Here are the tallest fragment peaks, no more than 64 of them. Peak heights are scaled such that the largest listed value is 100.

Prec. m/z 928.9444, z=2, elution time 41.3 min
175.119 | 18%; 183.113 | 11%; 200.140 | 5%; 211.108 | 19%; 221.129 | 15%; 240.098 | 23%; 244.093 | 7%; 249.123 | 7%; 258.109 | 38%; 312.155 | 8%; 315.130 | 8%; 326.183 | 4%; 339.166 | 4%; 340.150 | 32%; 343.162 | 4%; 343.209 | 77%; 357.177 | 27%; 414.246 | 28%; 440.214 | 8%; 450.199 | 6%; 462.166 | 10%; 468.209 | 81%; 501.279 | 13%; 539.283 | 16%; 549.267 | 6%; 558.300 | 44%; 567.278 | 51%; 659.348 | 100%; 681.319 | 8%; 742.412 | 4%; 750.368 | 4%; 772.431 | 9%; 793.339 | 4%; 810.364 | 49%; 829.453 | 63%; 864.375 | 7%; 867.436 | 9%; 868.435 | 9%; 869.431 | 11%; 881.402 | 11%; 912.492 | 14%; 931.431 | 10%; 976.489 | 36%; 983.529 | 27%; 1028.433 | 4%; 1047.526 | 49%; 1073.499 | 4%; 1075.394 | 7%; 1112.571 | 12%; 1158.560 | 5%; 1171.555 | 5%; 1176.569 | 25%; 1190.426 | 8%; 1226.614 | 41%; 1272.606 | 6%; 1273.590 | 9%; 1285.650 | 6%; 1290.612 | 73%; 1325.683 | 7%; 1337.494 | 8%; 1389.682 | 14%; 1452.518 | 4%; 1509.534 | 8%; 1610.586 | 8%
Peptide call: [Gln->pyro-Glu]-QVEQVNEAM[Oxidation]GITGSAPAR
Certainty: 0.99
Modified residues: cyclisation to pyroglutamate on the N-terminus and oxidation on M9
Chemical formula: C76H125N23O29S
Calculated mass: 1855.8734 Da
Error: +0.4 ppm
Matched intensity: 90%
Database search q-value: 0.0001
Fragment ions:
mz,ion
659.348,y7
468.209,b4
343.209,y3
1290.612,y13
829.453,y9
567.278,b5
810.364,b7
1047.526,y11
558.300,y6
1226.614,y13-CH4SO
258.109,internal EQ
976.489,y10
340.150,b3
414.246,y4
983.529,y11-CH4SO
357.177,internal VEQ
1176.569,y12
240.098,internal EQ-H2O
211.108,b2
175.119,y1
539.283,a5
912.492,y10-CH4SO
1389.682,y14
501.279,y5
1112.571,y12-CH4SO
183.113,a2
881.402,b8
462.166,internal NEAM[Oxidation]
772.431,y8
1273.590,y13-NH3
312.155,a3
440.214,a4
315.130,internal NEA
681.319,b6
1325.683,y14-CH4SO
244.093,internal NE
864.375,b8-NH3
450.199,b4-H2O
1272.606,y13-H2O
549.267,b5-H2O
1158.560,y12-H2O
326.183,y3-NH3
793.339,b7-NH3
750.368,y15-H2O 2+
339.166,internal VEQ-H2O
343.162,internal VNE
1028.433,b9

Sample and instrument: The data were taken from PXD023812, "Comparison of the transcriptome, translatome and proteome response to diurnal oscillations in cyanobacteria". The sample originates from Synechocystis sp. PCC 6803 substr. GT-I. Sample details: strain: PCC 6803 substrain GT-I; material: cells; medium: BG-11; setting: turbidostat photobioreactor, artificial day-night light regime, 7% CO2. The proteins were cleaved with trypsin. Instrument used: Q Exactive HF. Fragmentation used: HCD.